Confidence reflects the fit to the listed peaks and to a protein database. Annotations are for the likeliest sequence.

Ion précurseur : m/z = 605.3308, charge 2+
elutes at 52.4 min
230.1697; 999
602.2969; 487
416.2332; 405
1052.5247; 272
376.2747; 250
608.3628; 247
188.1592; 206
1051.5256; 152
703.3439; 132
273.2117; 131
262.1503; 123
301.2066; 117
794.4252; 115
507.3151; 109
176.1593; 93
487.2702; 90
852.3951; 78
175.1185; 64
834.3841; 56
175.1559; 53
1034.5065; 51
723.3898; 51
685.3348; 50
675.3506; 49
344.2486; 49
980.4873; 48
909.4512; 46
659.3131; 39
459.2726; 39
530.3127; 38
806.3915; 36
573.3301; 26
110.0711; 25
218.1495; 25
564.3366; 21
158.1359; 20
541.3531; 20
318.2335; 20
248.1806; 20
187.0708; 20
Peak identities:
- 187.0708: internal-DA
- 230.1697: cleaved tag
- 273.2117: a(1)+
- 301.2066: b(1)+
- 376.2747: y(1)+
- 416.2332: b(2)+
- 459.2726: a(3)+
- 487.2702: b(3)+
- 507.3151: y(2)+
- 602.2969: b(4)+
- 608.3628: y(3)+
- 675.3506: a(5)+
- 685.3348: b(5)-H2O+
- 703.3439: b(5)+
- 723.3898: y(4)+
- 794.4252: y(5)+
- 806.3915: a(6)+
- 834.3841: b(6)+
- 909.4512: y(6)+
Interpretation: (+229.16)-ADADTMK(+229.16) (firm)
Error: -0.5 ppm
Explained intensity: 70%
Protein's organism: Homo sapiens
Neutral mass: 1208.647 Da

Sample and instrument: The sample derives from Homo sapiens. Four biliary tract cancer cell lines were treated with the LAT1-specific inhibitor JPH203 to examine changes in protein expression and phosphorylation signalling. Treated and control samples of each cell line were labelled with tandem mass tags and analysed as whole proteome and as IMAC-enriched phosphoproteome, each labelled set split into several fractions. Conditions of this sample: strain: KKU-213; material: biliary tract cancer cells; extract: whole proteome. The protease used was trypsin. The data come from Q Exactive.